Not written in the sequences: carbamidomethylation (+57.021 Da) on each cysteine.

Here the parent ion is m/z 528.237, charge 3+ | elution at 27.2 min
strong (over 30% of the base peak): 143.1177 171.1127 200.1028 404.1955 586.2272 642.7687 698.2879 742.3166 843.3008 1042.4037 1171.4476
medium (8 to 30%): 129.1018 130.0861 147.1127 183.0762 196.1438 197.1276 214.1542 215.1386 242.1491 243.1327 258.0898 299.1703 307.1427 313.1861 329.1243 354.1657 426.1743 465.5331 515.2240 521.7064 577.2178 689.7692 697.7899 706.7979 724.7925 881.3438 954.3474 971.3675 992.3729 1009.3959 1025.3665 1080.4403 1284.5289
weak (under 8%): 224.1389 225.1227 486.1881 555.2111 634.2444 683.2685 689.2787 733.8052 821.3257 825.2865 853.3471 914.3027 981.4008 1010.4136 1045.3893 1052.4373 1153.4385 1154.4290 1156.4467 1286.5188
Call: VAQLEAQCQEPCK and a sodium ion in place of a proton (+21.982 Da), position not fixed by the fragments
Estimated confidence: strong, 90%
Taxon: Homo sapiens
What each peak is:
143.1177: a2
698.2879: y11-NH3++
404.1955: y3
742.3166: y12++
200.1028: internal AQ
642.7687: y10++
1042.4037: y8
171.1127: b2
1171.4476: y9
586.2272: y9++
843.3008: y6
697.7899: y11-H2O++
706.7979: y11++
521.7064: y8++
1284.5289: y10
147.1127: y1
971.3675: y7
214.1542: internal QL-CO
577.2178: y9-H2O++
129.1018: y1-H2O
299.1703: b3
130.0861: y1-NH3
258.0898: internal PC
307.1427: y2
243.1327: internal LE
242.1491: internal QL
215.1386: internal LE-CO
313.1861: internal AQL
954.3474: y7-NH3
225.1227: internal LE-H2O
1154.4290: y9-NH3
1153.4385: y9-H2O
486.1881: y7++
733.8052: y12-NH3++

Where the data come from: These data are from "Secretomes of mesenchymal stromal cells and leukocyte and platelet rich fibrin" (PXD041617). This one is from Homo sapiens. Recorded for this sample: material: L-PRF conditioned medium; extract: conditioned medium, 3 kDa ultrafiltration. The protein sample was treated with trypsin for digestion. Fragmentation by HCD; spectra measured on LTQ Orbitrap Elite.